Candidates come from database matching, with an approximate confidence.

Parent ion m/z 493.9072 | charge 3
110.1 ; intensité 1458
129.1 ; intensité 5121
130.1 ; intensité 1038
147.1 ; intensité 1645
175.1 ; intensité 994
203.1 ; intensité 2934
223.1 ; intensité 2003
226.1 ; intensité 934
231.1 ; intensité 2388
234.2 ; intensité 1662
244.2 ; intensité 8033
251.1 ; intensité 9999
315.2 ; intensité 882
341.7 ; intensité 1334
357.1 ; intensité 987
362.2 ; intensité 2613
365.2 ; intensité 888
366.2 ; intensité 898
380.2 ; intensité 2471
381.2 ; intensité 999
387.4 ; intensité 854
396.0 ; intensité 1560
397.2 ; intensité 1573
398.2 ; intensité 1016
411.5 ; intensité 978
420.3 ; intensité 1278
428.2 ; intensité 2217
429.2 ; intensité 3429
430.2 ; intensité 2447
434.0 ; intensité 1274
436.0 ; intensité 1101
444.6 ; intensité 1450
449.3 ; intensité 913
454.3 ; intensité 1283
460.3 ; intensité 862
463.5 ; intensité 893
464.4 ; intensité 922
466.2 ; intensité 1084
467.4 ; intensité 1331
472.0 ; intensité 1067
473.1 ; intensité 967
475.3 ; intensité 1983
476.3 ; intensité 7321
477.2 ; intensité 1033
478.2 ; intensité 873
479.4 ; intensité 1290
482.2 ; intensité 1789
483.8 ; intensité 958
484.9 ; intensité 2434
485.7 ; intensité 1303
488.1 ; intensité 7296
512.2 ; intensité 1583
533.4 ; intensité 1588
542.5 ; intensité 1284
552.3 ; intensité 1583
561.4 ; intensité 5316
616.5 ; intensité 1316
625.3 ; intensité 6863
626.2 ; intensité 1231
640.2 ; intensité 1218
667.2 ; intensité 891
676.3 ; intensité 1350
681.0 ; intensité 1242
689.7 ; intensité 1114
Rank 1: TEKHESQKDYSK
Match probability: 99%
Next best: none
Molecular formula: C62H98N18O24 | Precursor mass error: -0.2 ppm | Bond coverage: 7 of 11 | From protein: Src substrate cortactin (Cttn, Q60598) | Residues: 182-193 | Taxon: Mus musculus | Precursor neutral mass: 1478.700 Da | Order not fixed by the main ion series: T1-E2, H4-E5, S6-K8
Peak annotations: 147.1 [y1], 234.2 [y2], 397.2 [y3], 512.2 [y4], 428.2 [y7(2+)], 561.4 [y9(2+)], 231.1 [b2], 484.9 [b8(2+)], 542.5 [b9(2+)], 129.1 [y1-H2O], 380.2 [y3-NH3], 203.1 [a2], 625.3 [b5 or y10(2+)], 488.1 [parent-H2O(3+)], 110.1 [H immonium]

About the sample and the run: The sample was prepared from Mus musculus. Recorded for this sample: material: foetal testis; time: embryonic day 16.5; genotype: Spocd1 HA-tagged (Spocd1HA/+); treatment: benzonase; extract: anti-HA immunoprecipitation. Digestion enzyme: trypsin. Acquisition details: instrument Orbitrap Fusion Lumos, fragmentation HCD. Expect fragment mass errors of up to 0.5 m/z.